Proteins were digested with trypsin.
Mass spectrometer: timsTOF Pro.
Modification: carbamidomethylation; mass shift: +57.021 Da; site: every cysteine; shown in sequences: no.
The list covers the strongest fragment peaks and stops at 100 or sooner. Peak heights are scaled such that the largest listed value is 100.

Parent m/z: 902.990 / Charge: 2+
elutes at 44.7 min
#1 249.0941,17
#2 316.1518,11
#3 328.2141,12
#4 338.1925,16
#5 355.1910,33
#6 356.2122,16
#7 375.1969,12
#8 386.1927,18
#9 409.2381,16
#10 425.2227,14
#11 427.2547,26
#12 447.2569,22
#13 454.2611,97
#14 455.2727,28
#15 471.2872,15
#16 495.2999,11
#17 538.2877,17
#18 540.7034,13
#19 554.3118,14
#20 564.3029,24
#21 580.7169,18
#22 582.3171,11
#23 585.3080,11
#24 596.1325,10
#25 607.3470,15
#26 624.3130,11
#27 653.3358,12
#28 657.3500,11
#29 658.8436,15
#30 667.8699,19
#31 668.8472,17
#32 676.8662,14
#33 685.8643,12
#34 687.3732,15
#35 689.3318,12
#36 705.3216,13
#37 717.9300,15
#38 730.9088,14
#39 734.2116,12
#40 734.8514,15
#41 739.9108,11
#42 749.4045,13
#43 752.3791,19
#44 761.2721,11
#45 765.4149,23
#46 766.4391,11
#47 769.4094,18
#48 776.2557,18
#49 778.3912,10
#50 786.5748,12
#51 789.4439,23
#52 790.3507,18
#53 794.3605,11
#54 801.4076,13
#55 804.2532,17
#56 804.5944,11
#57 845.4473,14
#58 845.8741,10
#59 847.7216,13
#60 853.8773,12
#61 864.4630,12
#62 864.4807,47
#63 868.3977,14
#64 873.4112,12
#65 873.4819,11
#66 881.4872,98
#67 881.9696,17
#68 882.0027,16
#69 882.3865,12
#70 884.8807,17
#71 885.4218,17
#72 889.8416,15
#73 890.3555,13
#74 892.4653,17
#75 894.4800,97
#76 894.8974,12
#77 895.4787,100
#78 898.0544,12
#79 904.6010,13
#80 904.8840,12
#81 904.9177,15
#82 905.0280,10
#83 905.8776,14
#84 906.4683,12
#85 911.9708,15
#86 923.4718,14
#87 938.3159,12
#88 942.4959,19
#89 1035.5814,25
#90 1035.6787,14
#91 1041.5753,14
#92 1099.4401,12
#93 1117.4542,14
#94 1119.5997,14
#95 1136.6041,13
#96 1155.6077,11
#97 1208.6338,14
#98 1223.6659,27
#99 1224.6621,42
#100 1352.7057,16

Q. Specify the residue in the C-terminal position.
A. R (arginine).

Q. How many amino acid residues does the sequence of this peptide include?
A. The peptide has 16 residues.

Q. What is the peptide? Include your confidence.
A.
1) SPVAVQSTK(+43.01)VNLLYSR [0.90]

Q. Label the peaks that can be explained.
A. b4+ at 355.1910, b5+ at 454.2611, y4+ at 538.2877, b6-H2O+ at 564.3029, b6+ at 582.3171, b8-H2O+ at 752.3791, y6+ at 765.4149, y7+ at 864.4807, parent-NH3++ at 894.4800, b9-H2O+ at 923.4718, y8+ at 1035.5814, y9-NH3+ at 1119.5997, b11-H2O+ at 1136.6041, y10+ at 1223.6659

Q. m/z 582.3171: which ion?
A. m/z 582.3171 = b6+; the first 6 residues (SPVAVQ), charge 1+.

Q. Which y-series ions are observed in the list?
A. y4, y6, y7, y8 and y10.

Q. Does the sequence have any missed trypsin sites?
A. No, none.

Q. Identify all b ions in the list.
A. b4, b5 and b6.